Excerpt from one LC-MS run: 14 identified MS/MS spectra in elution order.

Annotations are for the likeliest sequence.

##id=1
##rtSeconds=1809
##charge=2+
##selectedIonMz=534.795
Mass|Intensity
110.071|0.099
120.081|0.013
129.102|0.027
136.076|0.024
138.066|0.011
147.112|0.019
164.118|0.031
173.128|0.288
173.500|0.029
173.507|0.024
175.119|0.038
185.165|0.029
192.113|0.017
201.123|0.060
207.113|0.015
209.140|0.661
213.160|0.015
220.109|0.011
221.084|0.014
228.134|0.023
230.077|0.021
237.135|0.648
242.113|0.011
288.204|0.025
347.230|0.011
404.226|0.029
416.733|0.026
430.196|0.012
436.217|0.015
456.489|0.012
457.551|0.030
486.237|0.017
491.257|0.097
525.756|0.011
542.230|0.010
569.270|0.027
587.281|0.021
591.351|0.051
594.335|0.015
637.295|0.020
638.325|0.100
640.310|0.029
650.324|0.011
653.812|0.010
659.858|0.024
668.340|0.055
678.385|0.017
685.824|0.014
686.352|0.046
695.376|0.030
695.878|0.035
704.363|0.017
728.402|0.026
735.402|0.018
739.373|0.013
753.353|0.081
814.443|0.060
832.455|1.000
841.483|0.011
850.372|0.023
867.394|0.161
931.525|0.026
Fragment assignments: {"147.112": "y1", "347.230": "y3", "591.351": "y5", "678.385": "y6", "735.402": "y7", "832.455": "y8", "416.733": "y8²⁺", "931.525": "y9", "237.135": "b2", "129.102": "y1-H2O", "814.443": "y8-H2O", "209.140": "a2", "242.113": "internal PGS", "486.237": "internal PGSPF", "587.281": "internal PGSPFT", "110.071": "imm H", "120.081": "imm F"}
Peptide candidates:
1) HVPGSPFTVK | very strong
Stretches of unproven order: P6-F7, T8-V9
Likely interfering peptide: SLNDFSTQR/2 at m/z 534.26, with y1 175.119, b2 201.123, y3 404.226, b4 430.196, y4 491.257, y5 638.325, y6 753.353, y7 867.394

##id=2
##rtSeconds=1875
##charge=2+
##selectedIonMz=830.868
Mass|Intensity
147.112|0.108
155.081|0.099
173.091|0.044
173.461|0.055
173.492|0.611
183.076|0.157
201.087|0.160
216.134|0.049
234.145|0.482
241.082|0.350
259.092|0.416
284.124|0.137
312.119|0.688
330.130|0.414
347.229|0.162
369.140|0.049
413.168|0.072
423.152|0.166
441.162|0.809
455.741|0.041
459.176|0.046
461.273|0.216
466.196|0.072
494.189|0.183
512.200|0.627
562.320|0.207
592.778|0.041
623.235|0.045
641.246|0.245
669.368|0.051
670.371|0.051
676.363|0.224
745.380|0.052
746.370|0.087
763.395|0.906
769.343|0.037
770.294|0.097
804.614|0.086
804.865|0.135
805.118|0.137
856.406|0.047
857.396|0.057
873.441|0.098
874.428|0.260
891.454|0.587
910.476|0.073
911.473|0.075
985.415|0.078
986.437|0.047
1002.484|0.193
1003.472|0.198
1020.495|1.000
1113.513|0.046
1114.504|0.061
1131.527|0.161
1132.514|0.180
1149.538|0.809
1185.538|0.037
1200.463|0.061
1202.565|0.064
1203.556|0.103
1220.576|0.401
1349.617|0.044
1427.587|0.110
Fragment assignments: {"147.112": "y1", "234.145": "y2", "347.229": "y3", "461.273": "y4", "562.320": "y5", "676.363": "y6", "763.395": "y7", "891.454": "y8", "1020.495": "y9", "1149.538": "y10", "1220.576": "y11", "1349.617": "y12", "183.076": "b2", "312.119": "b3", "441.162": "b4", "512.200": "b5", "641.246": "b6", "1200.463": "b11", "1427.587": "b13", "216.134": "y2-H2O", "745.380": "y7-H2O", "746.370": "y7-NH3", "873.441": "y8-H2O", "874.428": "y8-NH3", "1002.484": "y9-H2O", "1003.472": "y9-NH3", "1131.527": "y10-H2O", "1132.514": "y10-NH3", "1202.565": "y11-H2O", "1203.556": "y11-NH3", "423.152": "b4-H2O", "494.189": "b5-H2O", "623.235": "b6-H2O", "155.081": "a2", "284.124": "a3", "413.168": "a4", "173.091": "internal AE-CO", "201.087": "internal AE", "241.082": "internal EE-H2O", "259.092": "internal EE", "330.130": "internal AEE", "459.176": "internal EEAE"}
Peptide candidates:
1) (-17.03)-QAEEAEEQSNTNLSK | very strong
Stretches of unproven order: Q1-A2

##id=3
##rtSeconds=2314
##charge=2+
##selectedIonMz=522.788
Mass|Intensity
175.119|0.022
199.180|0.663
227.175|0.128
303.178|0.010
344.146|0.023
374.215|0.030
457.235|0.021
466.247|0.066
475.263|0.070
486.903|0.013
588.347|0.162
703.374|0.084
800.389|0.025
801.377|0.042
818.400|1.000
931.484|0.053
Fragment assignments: {"175.119": "y1", "703.374": "y6", "818.400": "y7", "931.484": "y8", "466.247": "y8²⁺", "227.175": "b2", "800.389": "y7-H2O", "801.377": "y7-NH3", "199.180": "a2"}
Peptide candidates:
1) ILDEQTVAR | strong
Stretches of unproven order: E4-A8

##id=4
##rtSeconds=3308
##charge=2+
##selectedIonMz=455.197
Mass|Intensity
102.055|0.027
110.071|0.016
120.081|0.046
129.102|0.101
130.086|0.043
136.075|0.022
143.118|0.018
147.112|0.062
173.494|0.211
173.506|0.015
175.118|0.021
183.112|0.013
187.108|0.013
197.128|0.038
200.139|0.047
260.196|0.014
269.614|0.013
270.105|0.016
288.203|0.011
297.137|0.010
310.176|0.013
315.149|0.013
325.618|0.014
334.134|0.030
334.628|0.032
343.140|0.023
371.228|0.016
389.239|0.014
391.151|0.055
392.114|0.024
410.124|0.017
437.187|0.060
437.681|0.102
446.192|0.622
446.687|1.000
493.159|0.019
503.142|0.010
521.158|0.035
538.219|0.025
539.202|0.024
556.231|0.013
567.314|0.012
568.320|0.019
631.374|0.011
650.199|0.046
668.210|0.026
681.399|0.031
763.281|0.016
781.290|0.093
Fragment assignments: {"147.112": "y1", "260.196": "y2", "389.239": "y3", "392.114": "b3", "521.158": "b4", "650.199": "b5", "763.281": "b6", "129.102": "y1-H2O", "130.086": "y1-NH3", "371.228": "y3-H2O", "503.142": "b4-H2O", "493.159": "a4", "446.192": "parent-H2O²⁺", "446.687": "parent-NH3²⁺", "102.055": "imm E"}
Peptide candidates:
1) (+42.01)-M(+15.99)SDEEIK | strong
Stretches of unproven order: M1-D3

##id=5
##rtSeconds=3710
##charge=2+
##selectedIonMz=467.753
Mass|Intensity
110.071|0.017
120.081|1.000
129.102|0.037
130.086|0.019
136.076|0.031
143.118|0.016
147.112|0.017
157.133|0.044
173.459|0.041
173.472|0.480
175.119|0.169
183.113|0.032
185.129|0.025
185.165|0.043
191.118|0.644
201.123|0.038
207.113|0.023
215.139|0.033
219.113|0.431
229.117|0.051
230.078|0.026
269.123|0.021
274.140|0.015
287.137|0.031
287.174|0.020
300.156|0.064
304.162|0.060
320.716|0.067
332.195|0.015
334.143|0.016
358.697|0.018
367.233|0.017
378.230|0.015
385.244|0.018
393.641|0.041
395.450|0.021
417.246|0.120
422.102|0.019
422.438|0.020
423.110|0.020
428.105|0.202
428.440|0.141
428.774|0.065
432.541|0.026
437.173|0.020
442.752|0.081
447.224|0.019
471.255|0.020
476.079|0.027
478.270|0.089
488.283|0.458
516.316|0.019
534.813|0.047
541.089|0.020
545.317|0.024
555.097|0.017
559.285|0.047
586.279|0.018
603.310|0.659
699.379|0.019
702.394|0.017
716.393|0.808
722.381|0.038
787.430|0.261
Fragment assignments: {"175.119": "y1", "304.162": "y2", "417.246": "y3", "488.283": "y4", "603.310": "y5", "716.393": "y6", "358.697": "y6²⁺", "787.430": "y7", "219.113": "b2", "332.195": "b3", "447.224": "b4", "287.137": "y2-NH3", "471.255": "y4-NH3", "586.279": "y5-NH3", "191.118": "a2", "157.133": "internal AL-CO", "185.129": "internal AL", "201.123": "internal LD-CO", "229.117": "internal LD", "300.156": "internal ALD", "120.081": "imm F"}
Peptide candidates:
1) FALDAIER | very strong
Stretches of unproven order: none

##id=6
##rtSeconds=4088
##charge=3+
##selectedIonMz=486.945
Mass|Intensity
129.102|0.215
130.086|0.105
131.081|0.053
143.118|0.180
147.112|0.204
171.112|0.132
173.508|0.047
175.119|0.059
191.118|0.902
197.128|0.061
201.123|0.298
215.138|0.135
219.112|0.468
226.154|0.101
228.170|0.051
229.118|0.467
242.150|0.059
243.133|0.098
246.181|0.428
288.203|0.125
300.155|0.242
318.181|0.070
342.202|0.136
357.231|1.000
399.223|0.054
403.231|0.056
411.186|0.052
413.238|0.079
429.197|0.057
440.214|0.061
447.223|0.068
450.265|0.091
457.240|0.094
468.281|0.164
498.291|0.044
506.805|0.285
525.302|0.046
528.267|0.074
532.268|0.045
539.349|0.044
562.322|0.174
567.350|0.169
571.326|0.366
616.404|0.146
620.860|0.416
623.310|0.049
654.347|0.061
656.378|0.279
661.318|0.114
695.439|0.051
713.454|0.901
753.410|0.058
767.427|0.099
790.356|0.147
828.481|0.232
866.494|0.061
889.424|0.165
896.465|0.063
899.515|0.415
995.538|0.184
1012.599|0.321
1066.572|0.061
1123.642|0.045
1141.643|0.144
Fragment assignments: {"147.112": "y1", "246.181": "y2", "616.404": "y5", "713.454": "y6", "357.231": "y6²⁺", "828.481": "y7", "899.515": "y8", "450.265": "y8²⁺", "1012.599": "y9", "506.805": "y9²⁺", "1141.643": "y10", "571.326": "y10²⁺", "620.860": "y11²⁺", "656.378": "y12²⁺", "219.112": "b2", "318.181": "b3", "447.223": "b4", "129.102": "y1-H2O", "130.086": "y1-NH3", "228.170": "y2-H2O", "695.439": "y6-H2O", "498.291": "y9-NH3²⁺", "1123.642": "y10-H2O", "562.322": "y10-H2O²⁺", "191.118": "a2", "143.118": "internal AV-CO", "171.112": "internal AV", "201.123": "internal VE-CO", "215.138": "internal EL-CO", "226.154": "internal PK", "229.118": "internal VE", "243.133": "internal EL", "300.155": "internal AVE", "342.202": "internal VEL", "413.238": "internal AVEL", "429.197": "internal ELAD", "468.281": "internal PKLE", "567.350": "internal PKLEV"}
Peptide candidates:
1) FAVELADPKLEVK | very strong
Stretches of unproven order: K9-E11

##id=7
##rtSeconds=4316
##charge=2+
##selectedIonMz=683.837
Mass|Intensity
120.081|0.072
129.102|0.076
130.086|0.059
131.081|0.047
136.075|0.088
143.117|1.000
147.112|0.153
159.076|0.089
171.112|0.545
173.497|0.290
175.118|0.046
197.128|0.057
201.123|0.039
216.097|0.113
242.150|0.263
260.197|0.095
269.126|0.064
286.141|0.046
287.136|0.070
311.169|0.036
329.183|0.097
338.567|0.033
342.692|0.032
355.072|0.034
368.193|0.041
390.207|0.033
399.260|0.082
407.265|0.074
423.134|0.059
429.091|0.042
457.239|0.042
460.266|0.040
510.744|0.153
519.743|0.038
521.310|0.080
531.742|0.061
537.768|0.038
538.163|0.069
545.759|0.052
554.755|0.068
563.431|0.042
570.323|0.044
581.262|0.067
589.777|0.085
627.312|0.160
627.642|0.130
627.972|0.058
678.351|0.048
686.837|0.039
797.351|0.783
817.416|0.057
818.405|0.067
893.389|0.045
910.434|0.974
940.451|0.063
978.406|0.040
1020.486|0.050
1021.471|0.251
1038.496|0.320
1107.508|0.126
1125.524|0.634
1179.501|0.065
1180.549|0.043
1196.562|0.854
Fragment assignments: {"147.112": "y1", "260.197": "y2", "407.265": "y3", "521.310": "y4", "797.351": "y6", "910.434": "y7", "1038.496": "y8", "519.743": "y8²⁺", "1125.524": "y9", "1196.562": "y10", "171.112": "b2", "242.150": "b3", "329.183": "b4", "457.239": "b5", "570.323": "b6", "129.102": "y1-H2O", "130.086": "y1-NH3", "1020.486": "y8-H2O", "1021.471": "y8-NH3", "510.744": "y8-H2O²⁺", "1107.508": "y9-H2O", "554.755": "y9-NH3²⁺", "589.777": "y10-H2O²⁺", "311.169": "b4-H2O", "143.117": "a2", "131.081": "internal AS-CO", "159.076": "internal AS", "216.097": "internal SQ", "269.126": "internal ASQ-H2O", "287.136": "internal ASQ", "423.134": "internal C(+58.01)NF", "538.163": "internal DC(+58.01)NF", "120.081": "imm F"}
Peptide candidates:
1) AVASQLDC(+58.01)NFLK | very strong
Stretches of unproven order: A1-V2, D7-C8

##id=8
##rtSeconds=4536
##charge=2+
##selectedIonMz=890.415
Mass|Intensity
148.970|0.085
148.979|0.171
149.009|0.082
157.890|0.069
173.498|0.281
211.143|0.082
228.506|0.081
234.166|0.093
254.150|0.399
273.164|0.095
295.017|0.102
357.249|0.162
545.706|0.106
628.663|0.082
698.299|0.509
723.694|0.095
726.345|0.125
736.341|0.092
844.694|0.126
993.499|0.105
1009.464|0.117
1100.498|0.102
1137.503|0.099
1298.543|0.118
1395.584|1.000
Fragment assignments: {"1009.464": "y8", "1137.503": "y10", "1298.543": "y11", "1395.584": "y12", "698.299": "y12²⁺", "254.150": "b3-H2O", "211.143": "internal LP"}
Peptide candidates:
1) LSALPC(+58.01)GATEEDFVNR | strong
Stretches of unproven order: L1-L4, G7-A8, T9-R16

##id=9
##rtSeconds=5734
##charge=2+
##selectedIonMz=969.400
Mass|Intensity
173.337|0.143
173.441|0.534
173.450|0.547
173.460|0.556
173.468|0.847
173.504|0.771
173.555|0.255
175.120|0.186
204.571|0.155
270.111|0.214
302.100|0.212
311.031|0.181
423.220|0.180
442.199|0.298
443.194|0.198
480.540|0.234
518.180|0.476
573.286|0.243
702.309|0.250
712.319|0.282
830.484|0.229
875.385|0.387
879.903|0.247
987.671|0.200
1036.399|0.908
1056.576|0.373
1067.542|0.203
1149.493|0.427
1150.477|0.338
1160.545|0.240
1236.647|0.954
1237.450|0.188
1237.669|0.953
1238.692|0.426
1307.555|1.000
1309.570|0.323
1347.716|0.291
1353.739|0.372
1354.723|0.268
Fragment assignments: {"712.319": "y6", "875.385": "y7", "1036.399": "y8", "1149.493": "y9", "1307.555": "y11", "518.180": "b5", "702.309": "y12-NH3²⁺", "270.111": "b3-H2O", "302.100": "internal ADD"}
Peptide candidates:
1) DTADDLASLC(+58.01)YSSDFEK | strong
Stretches of unproven order: D1-D5, A7-S8, S12-K17

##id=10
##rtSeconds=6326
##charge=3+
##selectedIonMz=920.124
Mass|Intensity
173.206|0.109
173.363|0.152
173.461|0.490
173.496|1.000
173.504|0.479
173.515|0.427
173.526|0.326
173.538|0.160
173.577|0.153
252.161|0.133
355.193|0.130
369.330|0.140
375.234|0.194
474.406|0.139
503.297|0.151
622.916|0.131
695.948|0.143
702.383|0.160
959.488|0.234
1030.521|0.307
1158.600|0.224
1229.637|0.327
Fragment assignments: {"375.234": "y3", "503.297": "y4", "702.383": "y6", "959.488": "y8", "1030.521": "y9", "1158.600": "y10", "1229.637": "y11"}
Peptide candidates:
1) AAEDAASSLSGLQTQVAQAEQQAQSLR | strong
Stretches of unproven order: A1-V16, E20-Q21, Q22-A23, S25-R27

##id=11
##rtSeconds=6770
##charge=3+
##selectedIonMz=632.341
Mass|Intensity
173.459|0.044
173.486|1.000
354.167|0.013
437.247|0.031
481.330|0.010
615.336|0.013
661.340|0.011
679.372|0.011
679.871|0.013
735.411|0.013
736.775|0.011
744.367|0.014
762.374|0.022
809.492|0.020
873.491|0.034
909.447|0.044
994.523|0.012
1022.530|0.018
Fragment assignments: {"873.491": "y8", "437.247": "y8²⁺", "661.340": "b5", "762.374": "b6", "909.447": "b7", "1022.530": "b8", "809.492": "y8-CH4SO", "744.367": "b6-H2O"}
Peptide candidates:
1) RIDFETFLPM(+15.99)LQAVAK | strong
Stretches of unproven order: R1-E5, P9-K16

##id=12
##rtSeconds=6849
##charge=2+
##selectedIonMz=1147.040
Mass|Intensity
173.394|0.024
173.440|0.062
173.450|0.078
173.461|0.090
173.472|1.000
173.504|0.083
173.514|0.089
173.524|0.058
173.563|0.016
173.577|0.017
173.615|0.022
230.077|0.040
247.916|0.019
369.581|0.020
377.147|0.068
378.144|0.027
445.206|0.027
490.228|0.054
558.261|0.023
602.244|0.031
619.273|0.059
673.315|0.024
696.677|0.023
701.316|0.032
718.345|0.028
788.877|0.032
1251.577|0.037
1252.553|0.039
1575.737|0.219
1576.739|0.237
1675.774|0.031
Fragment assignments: {"1251.577": "y11", "1575.737": "y14", "230.077": "b2", "377.147": "b3", "490.228": "b4", "619.273": "b5", "718.345": "b6", "602.244": "b5-NH3", "701.316": "b6-NH3", "1576.739": "y14+i"}
Peptide candidates:
1) DNFLEVPNLSDSLSEDEEIK | strong
Stretches of unproven order: D1-N2, P7-L9, S10-K20

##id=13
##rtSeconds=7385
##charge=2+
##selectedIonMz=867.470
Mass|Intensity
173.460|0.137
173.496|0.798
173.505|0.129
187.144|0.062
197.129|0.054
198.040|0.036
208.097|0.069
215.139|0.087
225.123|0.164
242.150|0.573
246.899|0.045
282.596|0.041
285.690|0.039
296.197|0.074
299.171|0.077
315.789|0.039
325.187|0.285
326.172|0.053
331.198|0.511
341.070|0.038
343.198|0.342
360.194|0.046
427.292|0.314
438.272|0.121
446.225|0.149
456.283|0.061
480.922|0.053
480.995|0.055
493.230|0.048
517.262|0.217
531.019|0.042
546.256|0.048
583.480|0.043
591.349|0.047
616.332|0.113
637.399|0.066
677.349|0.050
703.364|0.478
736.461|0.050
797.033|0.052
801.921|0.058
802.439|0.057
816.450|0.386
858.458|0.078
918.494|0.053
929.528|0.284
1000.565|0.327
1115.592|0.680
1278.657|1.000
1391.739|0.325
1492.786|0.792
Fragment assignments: {"331.198": "y3", "446.225": "y4", "517.262": "y5", "616.332": "y6", "703.364": "y7", "816.450": "y8", "929.528": "y9", "1000.565": "y10", "1115.592": "y11", "1278.657": "y12", "1391.739": "y13", "1492.786": "y14", "242.150": "b2", "343.198": "b3", "456.283": "b4", "918.494": "b8", "801.921": "y15-H2O²⁺", "225.123": "b2-NH3", "325.187": "b3-H2O", "326.172": "b3-NH3", "438.272": "b4-H2O", "858.458": "parent-H2O²⁺", "187.144": "internal TL-CO", "197.129": "internal TL-H2O", "215.139": "internal TL", "493.230": "internal TLYD"}
Peptide candidates:
1) LQTLYDALISVADPSK | very strong
Stretches of unproven order: L1-Q2, P14-K16

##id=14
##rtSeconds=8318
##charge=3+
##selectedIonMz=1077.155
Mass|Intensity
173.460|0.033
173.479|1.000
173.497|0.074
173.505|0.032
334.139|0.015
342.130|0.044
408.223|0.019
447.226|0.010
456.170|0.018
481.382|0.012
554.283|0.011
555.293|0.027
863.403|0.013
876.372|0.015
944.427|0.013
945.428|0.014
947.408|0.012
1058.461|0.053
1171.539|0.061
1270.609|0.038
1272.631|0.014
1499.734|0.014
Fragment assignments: {"408.223": "y3", "555.293": "y4", "944.427": "y7", "1058.461": "y8", "1171.539": "y9", "1270.609": "y10", "334.139": "b3", "447.226": "b4", "876.372": "b8", "947.408": "b9", "945.428": "y7+i"}
Peptide candidates:
1) ADFINDAEASDLENPEDIVINC(+58.01)EVFNFK | strong
Stretches of unproven order: A1-F3, N5-E8, S10-I18, C22-V24, N26-K28

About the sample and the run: This sample is of Sus scrofa origin. Vocal fold dECM made by NaCl lysis, nuclease and isopropanol washes, then cryomilling. Lysates run as a single stacking gel band, reduced with DTT, alkylated with iodoacetic acid, trypsin digested. Nano-LC C18 3 h gradient, Orbitrap Fusion, HCD top speed. The sample: material: vocal fold; treatment: decellularized. Proteolysis: trypsin. Data were collected on Orbitrap Fusion.